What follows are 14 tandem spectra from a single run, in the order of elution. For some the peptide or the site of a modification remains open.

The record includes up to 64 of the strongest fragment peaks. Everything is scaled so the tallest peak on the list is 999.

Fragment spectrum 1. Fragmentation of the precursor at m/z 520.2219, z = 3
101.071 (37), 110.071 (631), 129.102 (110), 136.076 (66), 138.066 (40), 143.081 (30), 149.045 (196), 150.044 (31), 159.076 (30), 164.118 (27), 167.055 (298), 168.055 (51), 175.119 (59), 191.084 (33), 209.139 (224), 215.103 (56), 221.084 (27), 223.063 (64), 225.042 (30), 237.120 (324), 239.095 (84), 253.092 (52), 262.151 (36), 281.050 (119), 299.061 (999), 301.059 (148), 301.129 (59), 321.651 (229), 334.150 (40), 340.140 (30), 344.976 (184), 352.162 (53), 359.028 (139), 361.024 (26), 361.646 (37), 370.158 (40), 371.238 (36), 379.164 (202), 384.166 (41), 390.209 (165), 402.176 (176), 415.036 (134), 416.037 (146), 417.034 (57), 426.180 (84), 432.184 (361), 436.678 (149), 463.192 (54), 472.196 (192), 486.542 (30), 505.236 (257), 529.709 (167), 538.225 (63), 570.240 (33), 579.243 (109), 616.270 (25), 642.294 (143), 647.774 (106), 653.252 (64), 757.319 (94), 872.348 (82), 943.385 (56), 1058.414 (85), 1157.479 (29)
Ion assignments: 175.119 [y1]; 262.151 [y2]; 390.209 [y3]; 505.236 [y4]; 642.294 [y5]; 321.651 [y5^2]; 757.319 [y6]; 379.164 [y6^2]; 872.348 [y7]; 436.678 [y7^2]; 943.385 [y8]; 472.196 [y8^2]; 1058.414 [y9]; 529.709 [y9^2]; 1157.479 [y10]; 579.243 [y10^2]; 647.774 [y11^2]; 432.184 [y11^3]; 486.542 [y12^3]; 402.176 [b3]; 616.270 [b5]; 370.158 [y6-H2O^2]; 463.192 [y8-H2O^2]; 570.240 [y10-H2O^2]; 384.166 [b3-H2O]; 237.120 [a2]; 215.103 [int VD]; 253.092 [int DH]; 301.129 [int YH]; 352.162 [int HVD]; 101.071 [imm(Q)]; 110.071 [imm(H)]; 136.076 [imm(Y)]
Top hit: TYHVDAN(+0.98)DHDQSR (firm)

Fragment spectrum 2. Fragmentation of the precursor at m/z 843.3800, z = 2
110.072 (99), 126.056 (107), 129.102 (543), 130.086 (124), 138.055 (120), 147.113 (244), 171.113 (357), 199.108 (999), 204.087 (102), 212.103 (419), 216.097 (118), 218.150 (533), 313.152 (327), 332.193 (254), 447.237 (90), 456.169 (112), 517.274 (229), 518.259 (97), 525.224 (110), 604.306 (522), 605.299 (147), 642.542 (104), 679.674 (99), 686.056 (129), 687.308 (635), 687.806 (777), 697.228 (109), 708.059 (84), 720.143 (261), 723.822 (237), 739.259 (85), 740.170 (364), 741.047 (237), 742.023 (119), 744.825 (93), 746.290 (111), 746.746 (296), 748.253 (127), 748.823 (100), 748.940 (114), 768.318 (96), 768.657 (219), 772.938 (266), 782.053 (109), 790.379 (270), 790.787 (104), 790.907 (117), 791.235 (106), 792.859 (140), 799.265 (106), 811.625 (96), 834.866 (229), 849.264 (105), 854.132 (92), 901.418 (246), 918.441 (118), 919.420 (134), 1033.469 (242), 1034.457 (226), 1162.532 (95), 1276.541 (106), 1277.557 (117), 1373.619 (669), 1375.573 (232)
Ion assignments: 147.113 [y1]; 218.150 [y2]; 332.193 [y3]; 517.274 [y5]; 604.306 [y6]; 790.379 [y7]; 918.441 [y8]; 1033.469 [y9]; 1373.619 [y12]; 687.308 [y12^2]; 792.859 [y14^2]; 199.108 [b2]; 313.152 [b3]; 525.224 [b5]; 768.318 [b7]; 129.102 [y1-H2O]; 130.086 [y1-NH3]; 901.418 [y8-NH3]; 171.113 [a2]; 834.866 [p-NH3^2]; 212.103 [int PN]; 456.169 [int PN(+0.98)QD]; 687.806 [y12^2+i]
Top hit: TPNPN(+0.98)QDQWSGQNAK (tentative); or TPNPNQ(+0.98)DQWSGQNAK (tentative)
Localization is not certain.

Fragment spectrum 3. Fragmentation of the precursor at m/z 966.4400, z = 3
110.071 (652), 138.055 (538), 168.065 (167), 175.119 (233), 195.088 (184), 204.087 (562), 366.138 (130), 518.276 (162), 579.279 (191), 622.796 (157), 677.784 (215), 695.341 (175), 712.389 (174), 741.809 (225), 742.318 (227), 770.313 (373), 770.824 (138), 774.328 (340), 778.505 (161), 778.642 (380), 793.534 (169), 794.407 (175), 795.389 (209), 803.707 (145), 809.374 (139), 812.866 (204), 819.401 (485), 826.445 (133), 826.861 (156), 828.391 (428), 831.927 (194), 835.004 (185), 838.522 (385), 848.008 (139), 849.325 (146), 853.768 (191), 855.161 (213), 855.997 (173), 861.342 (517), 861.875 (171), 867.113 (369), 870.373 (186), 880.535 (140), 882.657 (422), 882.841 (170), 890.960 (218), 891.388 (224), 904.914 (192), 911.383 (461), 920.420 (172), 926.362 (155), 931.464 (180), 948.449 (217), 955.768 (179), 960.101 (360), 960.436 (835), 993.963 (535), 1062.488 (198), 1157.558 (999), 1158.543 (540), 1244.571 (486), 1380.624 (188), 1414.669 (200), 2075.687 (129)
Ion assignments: 175.119 [y1]; 695.341 [y5]; 794.407 [y6]; 931.464 [y7]; 1157.558 [y9]; 579.279 [y9^2]; 1244.571 [y10]; 622.796 [y10^2]; 1414.669 [y12]; 920.420 [y24^3]; 195.088 [b2]; 774.328 [b7]; 911.383 [b8]; 677.784 [b12^2]; 741.809 [b13^2]; 770.313 [b14^2]; 826.861 [b15^2]; 870.373 [b16^2]; 861.875 [b16-NH3^2]; 960.101 [p-H2O^3]; 960.436 [p-NH3^3]; 110.071 [imm(H)]
Top hit: HGQEQGHHGQEEQGLSPEHVEVYER at M+1 (good)

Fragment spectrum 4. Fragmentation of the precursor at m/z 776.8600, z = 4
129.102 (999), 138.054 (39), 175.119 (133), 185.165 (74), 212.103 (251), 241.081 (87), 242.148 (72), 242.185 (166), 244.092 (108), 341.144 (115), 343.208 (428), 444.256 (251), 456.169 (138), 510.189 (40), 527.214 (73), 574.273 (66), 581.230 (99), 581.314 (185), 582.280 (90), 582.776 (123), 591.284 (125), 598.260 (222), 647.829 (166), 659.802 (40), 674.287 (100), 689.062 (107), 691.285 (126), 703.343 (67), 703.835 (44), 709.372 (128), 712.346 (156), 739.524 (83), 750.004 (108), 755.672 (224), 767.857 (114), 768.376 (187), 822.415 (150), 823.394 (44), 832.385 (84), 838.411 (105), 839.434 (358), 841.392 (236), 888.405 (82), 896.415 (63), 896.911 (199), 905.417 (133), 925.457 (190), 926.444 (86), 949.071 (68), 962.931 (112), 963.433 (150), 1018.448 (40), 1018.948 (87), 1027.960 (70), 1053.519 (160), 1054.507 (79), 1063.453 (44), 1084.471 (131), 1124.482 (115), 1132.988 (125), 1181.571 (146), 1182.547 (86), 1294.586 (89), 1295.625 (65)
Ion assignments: 175.119 [y1]; 343.208 [y3]; 444.256 [y4]; 581.314 [y5]; 709.372 [y6]; 838.411 [y7]; 925.457 [y8]; 1053.519 [y9]; 1181.571 [y10]; 591.284 [y10^2]; 647.829 [y11^2]; 712.346 [y12^2]; 841.392 [y14^2]; 905.417 [y15^2]; 962.931 [y16^2]; 242.185 [b2]; 839.434 [b8]; 582.776 [y10-NH3^2]; 703.343 [y12-H2O^2]; 703.835 [y12-NH3^2]; 832.385 [y14-H2O^2]; 896.415 [y15-H2O^2]; 896.911 [y15-NH3^2]; 1018.448 [y17-H2O^2]; 1018.948 [y17-NH3^2]; 1124.482 [y19-H2O^2]; 822.415 [b8-NH3]; 212.103 [int PN]; 242.148 [int IQ]; 244.092 [int DQ]; 598.260 [int PNNSNA]; 963.433 [y16^2+i]
Top hit: LKPNNSNAPN(+0.98)EDQEEEIQQSEQHTPAR (speculative); or LKPNNSNAPNEDQEEEIQQSEQHTPAR at M+1 (speculative); or LKPNN(+0.98)SNAPNEDQEEEIQQSEQHTPAR (speculative); or LKPN(+0.98)NSNAPNEDQEEEIQQSEQHTPAR (speculative)

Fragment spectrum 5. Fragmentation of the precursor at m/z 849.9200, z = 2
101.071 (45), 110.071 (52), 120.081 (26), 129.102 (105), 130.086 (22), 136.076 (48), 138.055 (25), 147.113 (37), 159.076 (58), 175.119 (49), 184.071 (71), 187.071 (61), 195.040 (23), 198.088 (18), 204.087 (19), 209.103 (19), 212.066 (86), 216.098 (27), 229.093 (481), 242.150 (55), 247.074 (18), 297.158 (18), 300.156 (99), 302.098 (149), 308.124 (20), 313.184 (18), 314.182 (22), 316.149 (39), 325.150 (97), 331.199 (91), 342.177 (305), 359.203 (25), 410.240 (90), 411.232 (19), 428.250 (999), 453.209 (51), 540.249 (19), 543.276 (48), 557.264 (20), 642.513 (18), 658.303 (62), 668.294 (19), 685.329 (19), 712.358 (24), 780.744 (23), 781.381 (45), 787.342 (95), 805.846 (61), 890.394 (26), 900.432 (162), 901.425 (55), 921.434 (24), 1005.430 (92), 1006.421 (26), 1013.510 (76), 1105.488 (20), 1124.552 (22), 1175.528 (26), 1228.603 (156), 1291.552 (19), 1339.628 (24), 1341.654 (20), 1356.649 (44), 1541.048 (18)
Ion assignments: 147.113 [y1]; 331.199 [y3]; 428.250 [y4]; 543.276 [y5]; 658.303 [y6]; 787.342 [y7]; 900.432 [y8]; 1013.510 [y9]; 1228.603 [y11]; 1356.649 [y12]; 229.093 [b2]; 342.177 [b3]; 557.264 [b5]; 685.329 [b6]; 129.102 [y1-H2O]; 130.086 [y1-NH3]; 313.184 [y3-H2O]; 410.240 [y4-H2O]; 411.232 [y4-NH3]; 1124.552 [y10-NH3]; 1339.628 [y12-NH3]; 212.066 [b2-NH3]; 325.150 [b3-NH3]; 453.209 [b4-NH3]; 540.249 [b5-NH3]; 668.294 [b6-NH3]; 781.381 [b7-NH3]; 314.182 [a3]; 198.088 [int QS-H2O]; 216.098 [int QS]; 242.150 [int LQ]; 101.071 [imm(Q)]
Top hit: NNLQSQILEDDPPSK at M+1 (good)

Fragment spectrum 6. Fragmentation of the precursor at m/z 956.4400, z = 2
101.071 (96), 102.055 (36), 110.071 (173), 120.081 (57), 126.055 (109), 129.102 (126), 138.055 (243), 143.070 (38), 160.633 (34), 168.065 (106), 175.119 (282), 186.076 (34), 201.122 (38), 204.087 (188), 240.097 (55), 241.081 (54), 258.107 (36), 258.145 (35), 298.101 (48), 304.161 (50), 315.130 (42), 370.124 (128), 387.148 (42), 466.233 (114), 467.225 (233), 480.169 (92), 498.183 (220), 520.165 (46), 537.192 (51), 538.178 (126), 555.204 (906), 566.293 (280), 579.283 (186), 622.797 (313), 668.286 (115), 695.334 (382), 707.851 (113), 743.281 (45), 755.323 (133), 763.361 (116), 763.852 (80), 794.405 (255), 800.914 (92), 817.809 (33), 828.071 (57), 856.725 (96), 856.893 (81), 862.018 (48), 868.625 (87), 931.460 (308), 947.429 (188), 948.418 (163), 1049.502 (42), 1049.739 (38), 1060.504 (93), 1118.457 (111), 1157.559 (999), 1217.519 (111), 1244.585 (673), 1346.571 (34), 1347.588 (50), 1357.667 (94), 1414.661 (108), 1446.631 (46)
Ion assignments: 175.119 [y1]; 304.161 [y2]; 467.225 [y3]; 566.293 [y4]; 695.334 [y5]; 794.405 [y6]; 931.460 [y7]; 1060.504 [y8]; 1157.559 [y9]; 579.283 [y9^2]; 1244.585 [y10]; 622.797 [y10^2]; 1357.667 [y11]; 707.851 [y12^2]; 241.081 [b2]; 370.124 [b3]; 498.183 [b4]; 555.204 [b5]; 668.286 [b6]; 755.323 [b7]; 1346.571 [b12]; 763.361 [y13-NH3^2]; 480.169 [b4-H2O]; 537.192 [b5-H2O]; 538.178 [b5-NH3]; 947.429 [p-H2O^2]; 201.122 [int LS]; 240.097 [int EQ-H2O]; 258.107 [int EQ]; 258.145 [int GLS]; 315.130 [int EQG]; 387.148 [int EEQ]; 101.071 [imm(Q)]; 102.055 [imm(E)]; 110.071 [imm(H)]
Top hit: (-17.03)-QEEQGLSPEHVEVYER (firm)

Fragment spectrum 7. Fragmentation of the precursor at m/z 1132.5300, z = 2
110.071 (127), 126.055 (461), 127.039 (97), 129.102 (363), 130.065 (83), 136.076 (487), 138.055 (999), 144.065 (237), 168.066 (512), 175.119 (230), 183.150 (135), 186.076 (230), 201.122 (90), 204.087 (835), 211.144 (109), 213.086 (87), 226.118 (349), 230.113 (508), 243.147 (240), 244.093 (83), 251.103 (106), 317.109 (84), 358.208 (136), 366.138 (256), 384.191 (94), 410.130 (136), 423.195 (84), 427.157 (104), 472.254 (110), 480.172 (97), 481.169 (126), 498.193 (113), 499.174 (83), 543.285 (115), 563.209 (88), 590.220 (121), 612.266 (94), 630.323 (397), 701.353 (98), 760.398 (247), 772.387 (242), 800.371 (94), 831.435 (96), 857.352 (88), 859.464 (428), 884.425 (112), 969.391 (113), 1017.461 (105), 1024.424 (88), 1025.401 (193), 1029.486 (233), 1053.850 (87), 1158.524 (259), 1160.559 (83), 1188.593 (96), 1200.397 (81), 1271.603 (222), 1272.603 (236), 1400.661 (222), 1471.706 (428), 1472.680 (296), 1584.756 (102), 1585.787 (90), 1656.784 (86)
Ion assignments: 230.113 [y2]; 358.208 [y3]; 472.254 [y4]; 543.285 [y5]; 630.323 [y6]; 701.353 [y7]; 772.387 [y8]; 1029.486 [y10]; 1158.524 [y11]; 1271.603 [y12]; 1400.661 [y13]; 1471.706 [y14]; 1584.756 [y15]; 251.103 [b2]; 480.172 [b4]; 1017.461 [b20^2]; 213.086 [y2-NH3]; 590.220 [b6-H2O]; 244.093 [int DGA]; 317.109 [int SND]; 136.076 [imm(Y)]; 1272.603 [y12+i]
Top hit: YSNDGAALAELEEQAASANKPN at M+1 (good)

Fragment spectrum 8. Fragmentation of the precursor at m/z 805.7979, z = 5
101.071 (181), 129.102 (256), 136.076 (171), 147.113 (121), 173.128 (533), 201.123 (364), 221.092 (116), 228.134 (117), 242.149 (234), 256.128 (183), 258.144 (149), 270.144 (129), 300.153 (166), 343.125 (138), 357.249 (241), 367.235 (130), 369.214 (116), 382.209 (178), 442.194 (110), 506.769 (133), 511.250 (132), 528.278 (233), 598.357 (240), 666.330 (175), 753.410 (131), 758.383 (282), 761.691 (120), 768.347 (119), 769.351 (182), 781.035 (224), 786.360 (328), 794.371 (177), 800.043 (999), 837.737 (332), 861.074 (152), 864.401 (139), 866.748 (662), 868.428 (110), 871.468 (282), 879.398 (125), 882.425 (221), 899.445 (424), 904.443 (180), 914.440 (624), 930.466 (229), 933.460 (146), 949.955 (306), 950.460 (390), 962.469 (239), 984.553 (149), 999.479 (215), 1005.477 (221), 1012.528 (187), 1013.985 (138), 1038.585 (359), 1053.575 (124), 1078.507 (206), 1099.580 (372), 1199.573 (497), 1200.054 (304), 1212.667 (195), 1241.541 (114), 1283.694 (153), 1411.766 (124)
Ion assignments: 666.330 [y5]; 914.440 [y15^2]; 949.955 [y16^2]; 1013.985 [y17^2]; 1078.507 [y18^2]; 781.035 [y20^3]; 1199.573 [y21^2]; 800.043 [y21^3]; 837.737 [y22^3]; 866.748 [y23^3]; 904.443 [y24^3]; 933.460 [y25^3]; 962.469 [y26^3]; 201.123 [b2]; 528.278 [b5]; 786.360 [b7]; 899.445 [b8]; 1012.528 [b9]; 1005.477 [y17-NH3^2]; 511.250 [b5-NH3]; 768.347 [b7-H2O]; 882.425 [b8-NH3]; 173.128 [a2]; 228.134 [int LGG]; 242.149 [int LQ]; 258.144 [int SLG]; 101.071 [imm(Q)]; 950.460 [y16^2+i]
Top hit: LSNNVEELLQSSLSLGGQEQAPEHKQEQGVEHRQEP (good)

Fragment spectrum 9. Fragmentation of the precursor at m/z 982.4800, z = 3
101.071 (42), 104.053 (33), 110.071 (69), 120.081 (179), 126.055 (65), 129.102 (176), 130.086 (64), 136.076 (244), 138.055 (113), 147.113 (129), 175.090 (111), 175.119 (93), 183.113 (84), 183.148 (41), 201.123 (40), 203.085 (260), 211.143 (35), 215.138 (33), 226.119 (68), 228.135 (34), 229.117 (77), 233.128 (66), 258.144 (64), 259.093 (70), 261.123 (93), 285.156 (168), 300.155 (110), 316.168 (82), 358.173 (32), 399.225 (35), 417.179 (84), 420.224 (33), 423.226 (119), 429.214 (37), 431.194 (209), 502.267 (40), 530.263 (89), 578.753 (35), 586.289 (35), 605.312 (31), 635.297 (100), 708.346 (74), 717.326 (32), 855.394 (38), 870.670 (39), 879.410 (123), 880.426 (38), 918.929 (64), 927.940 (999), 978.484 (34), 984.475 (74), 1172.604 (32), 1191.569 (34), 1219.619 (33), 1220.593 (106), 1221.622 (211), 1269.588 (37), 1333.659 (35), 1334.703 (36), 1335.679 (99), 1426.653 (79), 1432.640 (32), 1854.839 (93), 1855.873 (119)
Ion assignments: 147.113 [y1]; 423.226 [y3]; 586.289 [y4]; 1426.653 [y11]; 879.410 [y14^2]; 1854.839 [y15]; 927.940 [y15^2]; 984.475 [y16^2]; 203.085 [b2]; 316.168 [b3]; 431.194 [b4]; 530.263 [b5]; 129.102 [y1-H2O]; 130.086 [y1-NH3]; 258.144 [y2-H2O]; 918.929 [y15-H2O^2]; 175.090 [a2]; 502.267 [a5]; 183.148 [int LP-CO]; 201.123 [int LD-CO]; 211.143 [int LP]; 215.138 [int LT]; 229.117 [int LD]; 233.128 [int PY-CO]; 261.123 [int PY]; 285.156 [int NGL]; 300.155 [int ALD]; 358.173 [int PPY]; 399.225 [int ALDV]; 429.214 [int PPYA]; 104.053 [imm(M)]; 110.071 [imm(H)]; 120.081 [imm(F)]; 136.076 [imm(Y)]
Top hit: MALDVYNGLLPPYASC(+57.02)HLTELYFEK at M+1 (fair); or MALDVYN(+0.98)GLLPPYASC(+57.02)HLTELYFEK (speculative)
The extra dalton could be deamidation or an isotope peak.

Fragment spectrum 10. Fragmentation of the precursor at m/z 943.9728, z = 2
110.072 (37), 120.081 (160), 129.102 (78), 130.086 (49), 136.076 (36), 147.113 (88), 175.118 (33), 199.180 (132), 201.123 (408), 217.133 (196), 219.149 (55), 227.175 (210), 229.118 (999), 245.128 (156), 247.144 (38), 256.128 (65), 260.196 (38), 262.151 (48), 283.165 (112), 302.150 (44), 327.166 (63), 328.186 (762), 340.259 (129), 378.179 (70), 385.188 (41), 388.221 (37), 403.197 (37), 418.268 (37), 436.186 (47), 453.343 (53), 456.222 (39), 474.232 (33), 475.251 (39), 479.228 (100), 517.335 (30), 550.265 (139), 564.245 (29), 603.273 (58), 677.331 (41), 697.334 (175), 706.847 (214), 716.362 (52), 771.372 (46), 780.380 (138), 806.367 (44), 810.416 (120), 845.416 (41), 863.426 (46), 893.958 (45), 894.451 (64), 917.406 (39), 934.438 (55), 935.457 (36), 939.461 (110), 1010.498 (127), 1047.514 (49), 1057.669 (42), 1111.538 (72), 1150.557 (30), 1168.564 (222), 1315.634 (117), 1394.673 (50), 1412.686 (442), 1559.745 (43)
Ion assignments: 147.113 [y1]; 378.179 [y3]; 479.228 [y4]; 550.265 [y5]; 697.334 [y6]; 810.416 [y7]; 939.461 [y8]; 1010.498 [y9]; 1111.538 [y10]; 1168.564 [y11]; 1315.634 [y12]; 1412.686 [y13]; 706.847 [y13^2]; 1559.745 [y14]; 780.380 [y14^2]; 229.118 [b2]; 328.186 [b3]; 475.251 [b4]; 129.102 [y1-H2O]; 130.086 [y1-NH3]; 1150.557 [y11-H2O]; 1394.673 [y13-H2O]; 771.372 [y14-H2O^2]; 201.123 [a2]; 935.457 [p-NH3^2]; 217.133 [int FP-CO]; 219.149 [int VF-CO]; 245.128 [int FP]; 247.144 [int VF]; 302.150 [int PFG]; 403.197 [int PFGT]; 474.232 [int PFGTA]; 603.273 [int PFGTAE]; 120.081 [imm(F)]
Top hit: DIVFPFGTAELFATC(+57.02)AK (firm)

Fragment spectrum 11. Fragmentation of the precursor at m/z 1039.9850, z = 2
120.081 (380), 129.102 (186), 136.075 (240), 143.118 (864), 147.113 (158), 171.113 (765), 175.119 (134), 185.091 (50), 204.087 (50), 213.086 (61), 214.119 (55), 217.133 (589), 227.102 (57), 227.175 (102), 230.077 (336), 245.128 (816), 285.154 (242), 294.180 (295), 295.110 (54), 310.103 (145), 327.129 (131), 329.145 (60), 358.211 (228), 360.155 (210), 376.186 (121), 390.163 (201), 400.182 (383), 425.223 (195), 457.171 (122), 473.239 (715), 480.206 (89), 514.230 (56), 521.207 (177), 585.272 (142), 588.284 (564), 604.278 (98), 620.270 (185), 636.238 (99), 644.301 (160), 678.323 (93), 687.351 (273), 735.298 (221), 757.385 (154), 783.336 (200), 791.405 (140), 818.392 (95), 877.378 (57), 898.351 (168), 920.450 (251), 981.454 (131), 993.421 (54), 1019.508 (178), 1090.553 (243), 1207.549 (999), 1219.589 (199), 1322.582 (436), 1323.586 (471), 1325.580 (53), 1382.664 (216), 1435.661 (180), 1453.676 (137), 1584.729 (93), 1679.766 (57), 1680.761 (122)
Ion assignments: 147.113 [y1]; 294.180 [y2]; 425.223 [y3]; 588.284 [y4]; 687.351 [y5]; 818.392 [y6]; 981.454 [y7]; 1207.549 [y9]; 604.278 [y9^2]; 1322.582 [y10]; 1435.661 [y11]; 1679.766 [y13]; 171.113 [b2]; 285.154 [b3]; 400.182 [b4]; 644.301 [b6]; 757.385 [b7]; 129.102 [y1-H2O]; 480.206 [b5-NH3]; 143.118 [a2]; 185.091 [int DP-CO]; 213.086 [int DP]; 214.119 [int VN]; 217.133 [int PF-CO]; 227.102 [int PE]; 230.077 [int ND]; 245.128 [int PF]; 295.110 [int YM]; 327.129 [int NDP]; 329.145 [int VND]; 358.211 [int PFI]; 360.155 [int DPF]; 376.186 [int FID]; 390.163 [int PEY]; 473.239 [int DPFI]; 521.207 [int PEYM]; 620.270 [int PEYMV]; 783.336 [int PEYMVY]; 120.081 [imm(F)]; 136.075 [imm(Y)]; 1323.586 [y10+i]
Top hit: AVNDPFIDPEYMVYMFK (firm)

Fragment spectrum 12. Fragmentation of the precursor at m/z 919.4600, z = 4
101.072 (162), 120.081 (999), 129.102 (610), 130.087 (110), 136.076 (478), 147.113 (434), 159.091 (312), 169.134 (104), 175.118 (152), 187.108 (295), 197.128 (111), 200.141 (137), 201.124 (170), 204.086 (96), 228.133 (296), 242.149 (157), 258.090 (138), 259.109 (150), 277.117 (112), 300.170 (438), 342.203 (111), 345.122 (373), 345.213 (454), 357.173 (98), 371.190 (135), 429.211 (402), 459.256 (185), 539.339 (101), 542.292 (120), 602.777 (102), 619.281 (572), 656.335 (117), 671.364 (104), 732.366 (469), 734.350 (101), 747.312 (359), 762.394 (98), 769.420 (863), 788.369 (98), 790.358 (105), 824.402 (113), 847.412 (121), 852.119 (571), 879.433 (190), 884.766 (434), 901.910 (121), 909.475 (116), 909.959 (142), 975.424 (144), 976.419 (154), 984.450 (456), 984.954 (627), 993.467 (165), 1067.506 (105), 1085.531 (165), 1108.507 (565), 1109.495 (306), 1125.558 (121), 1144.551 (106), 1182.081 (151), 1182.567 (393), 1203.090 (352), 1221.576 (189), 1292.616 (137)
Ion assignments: 147.113 [y1]; 345.213 [y3]; 459.256 [y4]; 619.281 [y5]; 732.366 [y6]; 879.433 [y7]; 993.467 [y8]; 1108.507 [y9]; 1221.576 [y10]; 1292.616 [y11]; 984.450 [y17^2]; 129.102 [y1-H2O]; 130.087 [y1-NH3]; 602.777 [y10-NH3^2]; 847.412 [y15-NH3^2]; 975.424 [y17-H2O^2]; 345.122 [int PC(+57.02)S]; 371.190 [int ELQ]; 429.211 [int IWE]; 542.292 [int IWEL]; 101.072 [imm(Q)]; 120.081 [imm(F)]; 159.091 [imm(W)]; 984.954 [y17^2+i]
Top hit: VNQIWIGKIWELQVPC(+57.02)SPSFAIDNFLC(+57.02)NPTK (good)

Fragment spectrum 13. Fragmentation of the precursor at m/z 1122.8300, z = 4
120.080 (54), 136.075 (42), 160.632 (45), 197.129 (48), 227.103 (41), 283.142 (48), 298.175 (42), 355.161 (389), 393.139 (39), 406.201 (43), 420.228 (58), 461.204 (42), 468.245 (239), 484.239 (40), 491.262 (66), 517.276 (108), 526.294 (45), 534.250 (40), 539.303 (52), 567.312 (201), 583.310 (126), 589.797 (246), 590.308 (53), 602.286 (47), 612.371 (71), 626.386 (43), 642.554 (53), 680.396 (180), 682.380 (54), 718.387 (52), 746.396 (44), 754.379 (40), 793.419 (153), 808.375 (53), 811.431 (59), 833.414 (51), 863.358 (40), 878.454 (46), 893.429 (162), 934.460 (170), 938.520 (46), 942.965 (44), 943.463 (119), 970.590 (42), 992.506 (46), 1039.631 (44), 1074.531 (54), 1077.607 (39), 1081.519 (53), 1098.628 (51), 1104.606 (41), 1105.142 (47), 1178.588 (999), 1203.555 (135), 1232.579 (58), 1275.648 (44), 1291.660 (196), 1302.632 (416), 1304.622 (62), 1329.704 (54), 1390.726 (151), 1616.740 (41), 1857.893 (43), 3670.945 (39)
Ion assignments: 420.228 [y3]; 491.262 [y4]; 718.387 [y6]; 833.414 [y7]; 934.460 [y8]; 1081.519 [y9]; 1178.588 [y10]; 589.797 [y10^2]; 1291.660 [y11]; 1390.726 [y12]; 811.431 [b8]; 1203.555 [b11]; 602.286 [b11^2]; 1302.632 [b12]; 893.429 [b17^2]; 942.965 [b18^2]; 992.506 [b19^2]; 793.419 [b8-H2O]; 197.129 [int VP]; 227.103 [int PE]; 298.175 [int PVT]; 355.161 [int PEQ]; 393.139 [int YND]; 461.204 [int PFTD]; 468.245 [int EQLP]; 484.239 [int PVTEG]; 534.250 [int YIEQ]; 567.312 [int PEQIV]; 583.310 [int PVTEGV]; 680.396 [int PEQIVI]; 120.080 [imm(F)]; 136.075 [imm(Y)]; 943.463 [b18^2+i]
Top hit: STVHISSVYNDVPVTEGVVYIEQLPEQIVIPFTDQVAC(+57.02)LK at M+1 (tentative); or STVHISSVYNDVPVTEGVVYIEQ(+0.98)LPEQIVIPFTDQVAC(+57.02)LK (speculative); or STVHISSVYNDVPVTEGVVYIEQLPEQ(+0.98)IVIPFTDQVAC(+57.02)LK (speculative)

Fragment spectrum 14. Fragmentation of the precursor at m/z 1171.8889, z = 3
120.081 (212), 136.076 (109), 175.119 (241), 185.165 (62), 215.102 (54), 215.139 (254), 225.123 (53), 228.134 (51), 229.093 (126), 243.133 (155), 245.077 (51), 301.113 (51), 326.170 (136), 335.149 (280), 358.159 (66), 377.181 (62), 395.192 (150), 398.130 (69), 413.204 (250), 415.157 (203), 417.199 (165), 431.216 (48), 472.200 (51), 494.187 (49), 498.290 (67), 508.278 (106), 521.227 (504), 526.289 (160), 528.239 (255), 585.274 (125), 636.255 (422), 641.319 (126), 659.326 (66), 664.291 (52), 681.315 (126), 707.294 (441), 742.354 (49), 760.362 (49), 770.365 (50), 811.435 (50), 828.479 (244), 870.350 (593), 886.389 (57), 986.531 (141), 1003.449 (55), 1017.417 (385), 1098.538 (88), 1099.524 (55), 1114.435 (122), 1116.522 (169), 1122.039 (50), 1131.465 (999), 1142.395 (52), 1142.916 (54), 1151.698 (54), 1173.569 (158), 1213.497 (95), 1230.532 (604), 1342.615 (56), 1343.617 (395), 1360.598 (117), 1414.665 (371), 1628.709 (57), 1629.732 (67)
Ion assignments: 175.119 [y1]; 335.149 [y2]; 521.227 [y3]; 636.255 [y4]; 707.294 [y5]; 870.350 [y6]; 1017.417 [y7]; 1131.465 [y8]; 1230.532 [y9]; 1343.617 [y10]; 1414.665 [y11]; 243.133 [b2]; 431.216 [b4]; 659.326 [b6]; 760.362 [b7]; 1003.449 [b9]; 1116.522 [b10]; 1360.598 [b12]; 1114.435 [y8-NH3]; 1213.497 [y9-NH3]; 225.123 [b2-H2O]; 326.170 [b3-H2O]; 413.204 [b4-H2O]; 526.289 [b5-H2O]; 641.319 [b6-H2O]; 742.354 [b7-H2O]; 1098.538 [b10-H2O]; 1099.524 [b10-NH3]; 1342.615 [b12-H2O]; 215.139 [a2]; 215.102 [int DV]; 228.134 [int NI]; 229.093 [int NN]; 245.077 [int DE]; 301.113 [int NAD]; 358.159 [int IDE]; 415.157 [int NNAD]; 417.199 [int TSLD]; 472.200 [int ENID]; 120.081 [imm(F)]; 136.076 [imm(Y)]
Top hit: EITSLDTENIDEILNNADVALVNFYADWC(+57.02)R (firm)

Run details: In terms of species, the sample is from Homo sapiens. The sample: material: ejaculated spermatozoa. These are HCD spectra.